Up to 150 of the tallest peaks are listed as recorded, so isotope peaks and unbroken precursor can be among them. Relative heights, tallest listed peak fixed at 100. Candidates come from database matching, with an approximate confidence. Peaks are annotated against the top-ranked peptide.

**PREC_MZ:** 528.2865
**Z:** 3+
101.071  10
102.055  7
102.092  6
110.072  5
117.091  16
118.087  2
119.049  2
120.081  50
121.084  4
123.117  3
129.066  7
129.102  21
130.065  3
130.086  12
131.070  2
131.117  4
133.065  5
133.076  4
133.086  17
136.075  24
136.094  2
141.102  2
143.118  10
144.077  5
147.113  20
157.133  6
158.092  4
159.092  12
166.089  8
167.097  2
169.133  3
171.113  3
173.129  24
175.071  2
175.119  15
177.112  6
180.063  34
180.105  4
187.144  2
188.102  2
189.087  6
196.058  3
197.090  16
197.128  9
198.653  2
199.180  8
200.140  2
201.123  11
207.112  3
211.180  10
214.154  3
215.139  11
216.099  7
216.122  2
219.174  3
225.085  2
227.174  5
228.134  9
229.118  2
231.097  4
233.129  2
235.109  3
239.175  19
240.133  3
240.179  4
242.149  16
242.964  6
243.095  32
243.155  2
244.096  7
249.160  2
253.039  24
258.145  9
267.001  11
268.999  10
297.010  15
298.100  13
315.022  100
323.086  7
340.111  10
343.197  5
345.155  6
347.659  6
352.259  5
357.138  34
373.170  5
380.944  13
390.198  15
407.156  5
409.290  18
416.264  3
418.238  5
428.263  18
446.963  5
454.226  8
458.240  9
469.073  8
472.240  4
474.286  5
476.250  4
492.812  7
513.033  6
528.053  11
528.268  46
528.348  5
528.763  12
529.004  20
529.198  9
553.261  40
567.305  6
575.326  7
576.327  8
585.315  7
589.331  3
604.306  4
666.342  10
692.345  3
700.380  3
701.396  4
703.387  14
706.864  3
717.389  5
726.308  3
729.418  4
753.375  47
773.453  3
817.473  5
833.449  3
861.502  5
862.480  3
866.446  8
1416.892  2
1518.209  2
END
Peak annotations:
147.113 y1 +K
390.198 y3 +NE
553.261 y4 +Y
666.342 y5 +I
753.375 y6 +S
866.446 y7 +L
129.066 b2 +AG
242.149 b3 +I
604.306 b6 +QSF
717.389 b7 +L
129.102 y1-H2O
130.086 y1-NH3
258.145 y2-H2O
130.065 y2-NH3 2+
373.170 y3-NH3
101.071 a2
214.154 a3
407.156 internal YNE
476.250 internal IQSF
102.055 Imm-E
120.081 Imm-F
136.075 Imm-Y
121.084 Imm-F iso1
243.155 b3 iso1
Putative IDs:
#1 AGIQSFLLSIYNEK, probability 0.99
Mods: none | Molecular formula: C73H115N17O22 | Cleavages seen: 9 of 13 | From protein: Collagen, type XI, alpha 1a isoform X1 (col11a1a, A0A8M2BA28) | Protein positions: 113-126 | Species: Danio rerio | Measured neutral mass: 1581.838 Da | Residues the ladder does not order: A1-G2, Q4-F6, N12-E13

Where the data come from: Material from Danio rerio was analysed. The digesting enzyme was trypsin. Instrument of acquisition: Q Exactive. Charge deconvolution was applied to those fragments whose charge was readable.